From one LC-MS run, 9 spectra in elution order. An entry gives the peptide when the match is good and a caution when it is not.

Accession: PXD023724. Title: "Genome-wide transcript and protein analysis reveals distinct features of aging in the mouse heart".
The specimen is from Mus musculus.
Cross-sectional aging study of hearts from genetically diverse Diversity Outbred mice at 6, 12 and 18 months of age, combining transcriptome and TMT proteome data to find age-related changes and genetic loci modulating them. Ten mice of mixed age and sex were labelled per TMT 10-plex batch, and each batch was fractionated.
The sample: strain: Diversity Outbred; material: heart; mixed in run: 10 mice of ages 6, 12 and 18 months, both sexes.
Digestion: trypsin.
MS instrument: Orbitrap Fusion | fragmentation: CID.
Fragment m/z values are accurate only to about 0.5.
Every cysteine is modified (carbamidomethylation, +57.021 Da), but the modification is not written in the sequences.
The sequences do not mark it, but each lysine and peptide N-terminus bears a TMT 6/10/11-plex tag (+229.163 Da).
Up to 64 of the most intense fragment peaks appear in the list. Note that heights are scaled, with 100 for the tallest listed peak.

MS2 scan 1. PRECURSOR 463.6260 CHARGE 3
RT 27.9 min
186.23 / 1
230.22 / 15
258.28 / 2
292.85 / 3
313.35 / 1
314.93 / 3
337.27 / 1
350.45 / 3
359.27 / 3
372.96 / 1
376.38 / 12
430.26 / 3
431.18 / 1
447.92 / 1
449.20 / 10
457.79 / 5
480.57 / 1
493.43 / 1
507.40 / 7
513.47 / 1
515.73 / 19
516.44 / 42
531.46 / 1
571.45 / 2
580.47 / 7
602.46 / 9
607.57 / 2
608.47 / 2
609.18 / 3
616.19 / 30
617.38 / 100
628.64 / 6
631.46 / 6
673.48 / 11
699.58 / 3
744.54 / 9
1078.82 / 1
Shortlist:
1. EATAAALRK (0.99)
Mods: only the fixed ones | Precursor error: +0.6 ppm | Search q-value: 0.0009 | Precursor neutral mass: 1387.856 Da
Peak assignments:
* 292.85 = b_4-18^2+
* 359.27 = b_1
* 376.38 = y_1
* 430.26 = b_2
* 457.79 = precursor-18^3+
* 515.73 = y_8^2+
* 602.46 = b_4
* 628.64 = y_3-17
* 673.48 = b_5
* 699.58 = y_4-17
* 744.54 = b_6

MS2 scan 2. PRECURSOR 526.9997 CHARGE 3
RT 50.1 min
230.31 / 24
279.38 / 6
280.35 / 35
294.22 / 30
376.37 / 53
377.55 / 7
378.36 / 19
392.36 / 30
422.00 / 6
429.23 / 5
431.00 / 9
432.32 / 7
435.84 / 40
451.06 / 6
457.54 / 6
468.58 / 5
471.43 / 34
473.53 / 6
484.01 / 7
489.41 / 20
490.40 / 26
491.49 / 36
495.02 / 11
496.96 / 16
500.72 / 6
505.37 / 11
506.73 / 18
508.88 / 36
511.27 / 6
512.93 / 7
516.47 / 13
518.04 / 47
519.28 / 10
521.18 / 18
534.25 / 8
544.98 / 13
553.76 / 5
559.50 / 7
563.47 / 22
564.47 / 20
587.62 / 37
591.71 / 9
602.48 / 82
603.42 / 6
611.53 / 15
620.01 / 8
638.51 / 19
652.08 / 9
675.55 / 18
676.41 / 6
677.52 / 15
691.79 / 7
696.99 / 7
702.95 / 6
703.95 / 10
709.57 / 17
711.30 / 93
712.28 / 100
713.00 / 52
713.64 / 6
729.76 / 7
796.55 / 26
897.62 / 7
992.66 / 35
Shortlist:
1. KPVSAFN[Deamidated]K (0.99)
Mods: deamidation on N7 | Precursor error: +1.5 ppm | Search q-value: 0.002 | Precursor neutral mass: 1577.977 Da
Peak assignments:
* 294.22 = b_1^2+
* 376.37 = y_1
* 377.55 = y_1 iso1
* 392.36 = b_3^2+
* 435.84 = b_4^2+
* 471.43 = b_5^2+
* 491.49 = y_2
* 496.96 = y_7^2+
* 521.18 = precursor-18^3+
* 544.98 = b_6^2+
* 559.50 = a_1
* 587.62 = b_1
* 602.48 = b_7^2+
* 638.51 = y_3
* 709.57 = y_4
* 796.55 = y_5
* 992.66 = y_7

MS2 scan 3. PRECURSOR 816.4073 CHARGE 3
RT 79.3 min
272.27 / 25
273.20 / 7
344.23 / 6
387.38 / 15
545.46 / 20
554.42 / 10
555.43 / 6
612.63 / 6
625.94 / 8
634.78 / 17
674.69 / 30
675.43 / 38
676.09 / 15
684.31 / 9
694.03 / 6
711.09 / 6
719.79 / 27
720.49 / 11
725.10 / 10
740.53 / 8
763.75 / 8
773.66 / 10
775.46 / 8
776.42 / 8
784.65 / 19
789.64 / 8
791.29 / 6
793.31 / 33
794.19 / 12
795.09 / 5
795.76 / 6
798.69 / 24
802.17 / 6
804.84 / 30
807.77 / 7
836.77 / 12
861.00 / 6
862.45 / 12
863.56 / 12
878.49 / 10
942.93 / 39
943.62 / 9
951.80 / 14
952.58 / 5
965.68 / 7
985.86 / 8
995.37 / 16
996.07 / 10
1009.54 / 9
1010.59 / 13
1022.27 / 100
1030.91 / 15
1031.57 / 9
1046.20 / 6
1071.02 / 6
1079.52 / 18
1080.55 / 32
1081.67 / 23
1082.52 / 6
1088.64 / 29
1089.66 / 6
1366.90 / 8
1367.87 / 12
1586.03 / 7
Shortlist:
1. NPLGEGPASN[Deamidated]TVAFSTESADPR (0.50)
2. N[Deamidated]PLGEGPASNTVAFSTESADPR (0.35)
Precursor neutral mass: 2446.200 Da
Peak assignments for the first candidate:
* 272.27 = y_2
* 344.23 = b_1
* 387.38 = y_3
* 545.46 = y_5
* 554.42 = b_3
* 625.94 = b_11-18^2+
* 634.78 = b_11^2+
* 675.43 = b_12-18^2+
* 684.31 = b_12^2+
* 711.09 = b_13-18^2+
* 740.53 = b_5
* 775.46 = y_7
* 784.65 = b_14-18^2+
* 793.31 = b_14^2+
* 862.45 = y_8
* 878.49 = b_16-18^2+
* 942.93 = b_17-18^2+
* 965.68 = b_8
* 1009.54 = y_9
* 1022.27 = b_19-18^2+
* 1080.55 = y_10
* 1081.67 = y_10 iso1
* 1088.64 = b_20^2+
* 1367.87 = b_12
* 1586.03 = b_14

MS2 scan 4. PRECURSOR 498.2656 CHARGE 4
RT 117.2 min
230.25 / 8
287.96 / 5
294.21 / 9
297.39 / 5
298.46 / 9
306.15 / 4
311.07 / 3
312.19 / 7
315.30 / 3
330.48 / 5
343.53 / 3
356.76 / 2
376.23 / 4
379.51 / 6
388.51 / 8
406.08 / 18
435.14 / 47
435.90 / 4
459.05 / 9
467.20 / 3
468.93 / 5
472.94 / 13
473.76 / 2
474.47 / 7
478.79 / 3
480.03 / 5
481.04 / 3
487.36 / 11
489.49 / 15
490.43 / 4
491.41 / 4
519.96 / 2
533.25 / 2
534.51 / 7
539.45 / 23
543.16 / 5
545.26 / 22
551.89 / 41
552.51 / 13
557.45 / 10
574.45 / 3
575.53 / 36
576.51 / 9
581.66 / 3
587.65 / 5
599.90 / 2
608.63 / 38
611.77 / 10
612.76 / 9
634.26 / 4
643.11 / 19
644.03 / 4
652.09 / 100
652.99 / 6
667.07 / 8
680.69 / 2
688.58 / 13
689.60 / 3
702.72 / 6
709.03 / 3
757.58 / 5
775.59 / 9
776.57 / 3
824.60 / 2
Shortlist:
1. IMTISIGEGYAPNK plus a calcium ion in place of two protons (+37.947 Da), site not determined (0.90)
Precursor neutral mass: 1989.033 Da
Peak assignments:
* 294.21 = y_3^2+
* 474.47 = b_2
* 551.89 = y_8^2+
* 575.53 = b_3
* 576.51 = b_3 iso1
* 608.63 = y_9^2+
* 643.11 = y_10-18^2+
* 652.09 = y_10^2+
* 688.58 = b_4
* 689.60 = b_4 iso1
* 757.58 = b_5-18
* 775.59 = b_5
* 776.57 = b_5 iso1
* 824.60 = y_13^2+

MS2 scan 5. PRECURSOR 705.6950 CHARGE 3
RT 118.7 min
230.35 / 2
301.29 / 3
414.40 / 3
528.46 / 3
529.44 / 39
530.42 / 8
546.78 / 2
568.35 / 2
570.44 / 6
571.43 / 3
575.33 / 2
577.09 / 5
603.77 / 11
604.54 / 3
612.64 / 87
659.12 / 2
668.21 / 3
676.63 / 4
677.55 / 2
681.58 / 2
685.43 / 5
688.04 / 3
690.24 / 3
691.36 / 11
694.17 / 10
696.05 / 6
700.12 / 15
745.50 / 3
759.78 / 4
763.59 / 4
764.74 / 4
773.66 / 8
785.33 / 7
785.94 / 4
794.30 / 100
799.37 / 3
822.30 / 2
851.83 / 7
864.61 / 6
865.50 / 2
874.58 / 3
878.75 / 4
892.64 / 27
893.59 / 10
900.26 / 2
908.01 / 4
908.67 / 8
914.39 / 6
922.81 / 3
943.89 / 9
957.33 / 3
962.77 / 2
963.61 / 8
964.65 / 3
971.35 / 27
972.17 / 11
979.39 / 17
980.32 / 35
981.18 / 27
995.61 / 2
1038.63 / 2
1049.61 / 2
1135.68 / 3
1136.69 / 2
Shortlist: no reliable match
Precursor neutral mass: 2114.063 Da

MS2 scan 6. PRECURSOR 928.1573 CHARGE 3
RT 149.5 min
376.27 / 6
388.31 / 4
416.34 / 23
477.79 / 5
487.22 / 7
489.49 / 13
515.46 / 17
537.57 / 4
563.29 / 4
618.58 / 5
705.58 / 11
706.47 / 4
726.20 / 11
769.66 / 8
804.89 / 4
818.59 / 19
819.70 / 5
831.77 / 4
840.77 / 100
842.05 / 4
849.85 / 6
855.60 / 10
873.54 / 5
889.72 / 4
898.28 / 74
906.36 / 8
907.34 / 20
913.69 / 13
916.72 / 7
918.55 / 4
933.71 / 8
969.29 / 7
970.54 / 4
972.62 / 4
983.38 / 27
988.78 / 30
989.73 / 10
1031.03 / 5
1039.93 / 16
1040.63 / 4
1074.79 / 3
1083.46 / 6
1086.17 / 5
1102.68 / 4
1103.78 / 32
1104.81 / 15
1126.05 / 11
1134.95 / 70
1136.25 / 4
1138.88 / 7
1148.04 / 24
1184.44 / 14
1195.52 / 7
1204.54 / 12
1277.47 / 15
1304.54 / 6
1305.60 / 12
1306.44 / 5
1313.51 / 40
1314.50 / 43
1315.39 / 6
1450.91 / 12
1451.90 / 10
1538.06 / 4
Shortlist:
1. GEVPCTVTTASPLDDAVLSELK + a sodium ion in place of a proton (+21.982 Da) (site open) (0.90)
Precursor neutral mass: 2781.450 Da
Peak assignments:
* 376.27 = y_1
* 388.31 = a_2
* 416.34 = b_2
* 489.49 = y_2
* 515.46 = b_3
* 618.58 = y_3
* 705.58 = y_4
* 726.20 = y_11^2+
* 769.66 = y_12^2+
* 818.59 = y_5
* 819.70 = y_5 iso1
* 855.60 = y_14^2+ or b_6-18
* 873.54 = b_6
* 898.28 = b_15^2+
* 906.36 = y_15^2+
* 933.71 = b_16^2+
* 972.62 = b_7
* 983.38 = b_17^2+
* 988.78 = y_7
* 989.73 = y_7 iso1
* 1039.93 = b_18^2+
* 1086.17 = y_18^2+
* 1134.95 = y_19^2+
* 1148.04 = b_20^2+
* 1184.44 = y_20^2+
* 1204.54 = b_21^2+
* 1450.91 = y_11
* 1451.90 = y_11 iso1
* 1538.06 = y_12

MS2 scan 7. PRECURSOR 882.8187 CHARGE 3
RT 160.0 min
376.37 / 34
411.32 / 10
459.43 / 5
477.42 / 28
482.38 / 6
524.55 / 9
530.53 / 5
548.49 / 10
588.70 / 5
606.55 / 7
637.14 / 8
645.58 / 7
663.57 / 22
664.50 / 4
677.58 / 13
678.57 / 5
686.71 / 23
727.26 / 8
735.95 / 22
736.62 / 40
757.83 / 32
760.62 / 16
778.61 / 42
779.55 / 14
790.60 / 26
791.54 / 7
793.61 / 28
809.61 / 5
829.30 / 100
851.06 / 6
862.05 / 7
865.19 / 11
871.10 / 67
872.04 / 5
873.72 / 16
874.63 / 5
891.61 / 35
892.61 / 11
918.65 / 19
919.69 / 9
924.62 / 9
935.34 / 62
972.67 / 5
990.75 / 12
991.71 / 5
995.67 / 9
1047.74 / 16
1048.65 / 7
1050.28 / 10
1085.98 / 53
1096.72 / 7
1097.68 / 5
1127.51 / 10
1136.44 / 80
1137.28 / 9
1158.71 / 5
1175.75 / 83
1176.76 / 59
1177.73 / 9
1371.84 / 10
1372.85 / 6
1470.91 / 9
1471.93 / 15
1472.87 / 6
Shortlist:
1. ASAFALQEQPVVN[Deamidated]AVIDDATK (0.75)
2. ASAFALQEQ[Deamidated]PVVNAVIDDATK (0.20)
Precursor neutral mass: 2645.434 Da
Peak assignments for the first candidate:
* 376.37 = y_1
* 477.42 = y_2
* 524.55 = b_8^2+
* 530.53 = y_3-18
* 548.49 = y_3
* 606.55 = b_4
* 637.14 = b_10^2+
* 645.58 = y_4-18
* 663.57 = y_4
* 664.50 = y_4 iso1
* 677.58 = b_5 or b_11-18^2+
* 686.71 = b_11^2+
* 727.26 = b_12-18^2+
* 735.95 = b_12^2+
* 736.62 = y_12^2+
* 760.62 = y_5-18
* 778.61 = y_5
* 779.55 = y_5 iso1
* 790.60 = b_6
* 793.61 = b_13^2+
* 829.30 = b_14^2+
* 865.19 = y_14^2+
* 891.61 = y_6
* 892.61 = y_6 iso1
* 918.65 = b_7
* 919.69 = b_7 iso1
* 935.34 = b_16^2+
* 972.67 = y_7-18
* 990.75 = y_7
* 991.71 = y_7 iso1
* 1047.74 = b_8
* 1048.65 = b_8 iso1
* 1050.28 = b_18^2+
* 1085.98 = b_19^2+
* 1136.44 = b_20^2+
* 1175.75 = b_9
* 1176.76 = y_9
* 1177.73 = y_9 iso1
* 1371.84 = b_11
* 1372.85 = b_11 iso1
* 1470.91 = b_12
* 1471.93 = y_12
* 1472.87 = y_12 iso1

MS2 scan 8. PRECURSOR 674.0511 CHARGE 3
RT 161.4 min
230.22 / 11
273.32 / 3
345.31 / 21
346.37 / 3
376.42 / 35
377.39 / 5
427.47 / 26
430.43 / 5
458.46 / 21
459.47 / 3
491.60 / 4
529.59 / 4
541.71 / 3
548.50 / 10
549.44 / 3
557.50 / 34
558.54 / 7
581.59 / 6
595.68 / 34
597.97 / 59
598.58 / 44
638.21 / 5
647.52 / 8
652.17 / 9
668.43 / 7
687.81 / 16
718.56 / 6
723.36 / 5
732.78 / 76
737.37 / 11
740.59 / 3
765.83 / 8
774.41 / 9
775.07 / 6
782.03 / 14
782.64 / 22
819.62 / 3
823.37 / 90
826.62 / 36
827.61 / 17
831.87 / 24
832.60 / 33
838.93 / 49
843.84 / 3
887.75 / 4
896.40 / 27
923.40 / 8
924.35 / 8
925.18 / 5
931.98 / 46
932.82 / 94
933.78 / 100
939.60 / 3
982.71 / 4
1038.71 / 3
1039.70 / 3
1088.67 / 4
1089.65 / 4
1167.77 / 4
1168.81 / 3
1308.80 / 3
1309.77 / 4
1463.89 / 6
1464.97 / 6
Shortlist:
1. DIVPGDIVEIAVGDK and a sodium ion in place of a proton (+21.982 Da), position not fixed by the fragments (0.90)
Precursor neutral mass: 2019.131 Da
Peak assignments:
* 345.31 = b_1
* 376.42 = y_1
* 377.39 = y_1 iso1
* 430.43 = a_2
* 458.46 = b_2
* 459.47 = b_2 iso1
* 529.59 = a_3
* 541.71 = y_8^2+
* 548.50 = y_3
* 549.44 = y_3 iso1
* 557.50 = b_3
* 558.54 = b_3 iso1
* 595.68 = b_9^2+
* 597.97 = y_9^2+
* 647.52 = y_4
* 652.17 = b_10^2+
* 687.81 = b_11^2+
* 718.56 = y_5
* 732.78 = y_12^2+
* 737.37 = b_12^2+
* 765.83 = b_13^2+
* 782.03 = y_13^2+
* 823.37 = b_14^2+
* 826.62 = b_6
* 827.61 = b_6 iso1
* 838.93 = y_14^2+
* 939.60 = b_7
* 982.71 = y_7
* 1038.71 = b_8
* 1309.77 = y_10
* 1463.89 = y_12
* 1464.97 = y_12 iso1

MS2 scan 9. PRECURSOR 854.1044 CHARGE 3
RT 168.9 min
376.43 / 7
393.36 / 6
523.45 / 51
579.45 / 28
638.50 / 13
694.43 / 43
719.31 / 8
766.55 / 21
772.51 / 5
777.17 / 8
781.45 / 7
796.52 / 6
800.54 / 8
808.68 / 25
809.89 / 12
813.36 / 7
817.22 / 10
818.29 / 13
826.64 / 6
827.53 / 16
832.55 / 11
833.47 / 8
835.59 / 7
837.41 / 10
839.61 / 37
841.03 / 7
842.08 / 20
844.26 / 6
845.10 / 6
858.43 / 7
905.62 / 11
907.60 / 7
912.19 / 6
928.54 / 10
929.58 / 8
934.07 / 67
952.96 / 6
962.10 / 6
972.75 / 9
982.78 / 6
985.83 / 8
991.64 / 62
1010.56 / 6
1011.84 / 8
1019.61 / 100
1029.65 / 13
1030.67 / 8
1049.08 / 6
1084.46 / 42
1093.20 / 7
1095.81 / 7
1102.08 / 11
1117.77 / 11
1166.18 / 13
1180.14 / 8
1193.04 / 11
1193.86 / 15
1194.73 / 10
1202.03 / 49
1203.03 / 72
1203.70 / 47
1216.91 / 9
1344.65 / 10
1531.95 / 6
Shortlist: none found
Precursor neutral mass: 2559.291 Da